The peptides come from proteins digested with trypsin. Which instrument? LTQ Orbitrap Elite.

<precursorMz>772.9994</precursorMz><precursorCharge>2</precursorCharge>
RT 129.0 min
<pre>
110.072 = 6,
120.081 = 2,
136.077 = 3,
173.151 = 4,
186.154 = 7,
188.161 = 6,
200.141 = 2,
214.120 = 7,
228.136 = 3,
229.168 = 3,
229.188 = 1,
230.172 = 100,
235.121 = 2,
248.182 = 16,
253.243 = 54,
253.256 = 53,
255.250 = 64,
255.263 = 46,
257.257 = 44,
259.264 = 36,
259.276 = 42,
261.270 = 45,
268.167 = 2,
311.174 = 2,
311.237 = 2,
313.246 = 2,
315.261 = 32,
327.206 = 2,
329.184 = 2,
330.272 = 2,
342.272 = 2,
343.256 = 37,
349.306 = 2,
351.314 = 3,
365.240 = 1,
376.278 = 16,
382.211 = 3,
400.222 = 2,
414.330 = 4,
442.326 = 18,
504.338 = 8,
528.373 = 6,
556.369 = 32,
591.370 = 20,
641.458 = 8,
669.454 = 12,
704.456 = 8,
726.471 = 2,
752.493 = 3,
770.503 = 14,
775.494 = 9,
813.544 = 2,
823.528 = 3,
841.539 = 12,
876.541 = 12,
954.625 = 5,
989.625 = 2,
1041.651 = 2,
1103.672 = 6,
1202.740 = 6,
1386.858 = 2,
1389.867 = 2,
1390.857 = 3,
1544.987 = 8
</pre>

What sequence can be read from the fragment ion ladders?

Given a precursor m/z of 772.9994 and a charge of 2+, the neutral mass equals 1543.984 Da.

Take water plus a proton (19.018) as the start and read the y series from the C-terminus:
y1 376.278: +357.260 = K(+229.16)
y2 504.338: +128.060 = Q
y3 591.370: +87.032 = S
y4 704.456: +113.086 = L/I
y5 775.494: +71.038 = A
y6 876.541: +101.047 = T
y7 989.625: +113.084 = L/I
y8 1103.672: +114.047 = N
y9 1202.740: +99.068 = V
Gap from the last y ion to MH+: 342.25 = L/I with the terminal +229.16

The b ions, taken from the N-terminus, build up from a proton (1.007):
b1 343.256: +342.249 = L/I with the terminal +229.16
b2 442.326: +99.070 = V
b3 556.369: +114.043 = N
b4 669.454: +113.085 = L/I
b5 770.503: +101.049 = T
b6 841.539: +71.036 = A
b7 954.625: +113.086 = L/I
b8 1041.651: +87.026 = S
The last b ion falls 485.33 short of MH+ minus water, which corresponds to a gap that could be K(+229.16) + Q

Answer: the peptide is (tmt)-IVNITAISQK(tmt), with calculated mass 1543.970 Da. The steps do not tell L from I, so the letters chosen there are not shown by the ladders.

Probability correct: 99%
Interpreted peaks:
230.172 whole tag
343.256 b1+
315.261 a1+
556.369 b3+
591.370 y3+
442.326 b2+
376.278 y1+
770.503 b5+
841.539 b6+
876.541 y6+
669.454 b4+
775.494 y5+
704.456 y4+
641.458 a4+
504.338 y2+
1544.987 prec+
528.373 a3+
1103.672 y8+
1202.740 y9+
954.625 b7+
414.330 a2+
752.493 b5-H2O+
823.528 b6-H2O+
813.544 a6+
989.625 y7+
311.174 int(NIT-H2O)
1041.651 b8+
327.206 int(VNI)
329.184 int(NIT)
400.222 int(NITA)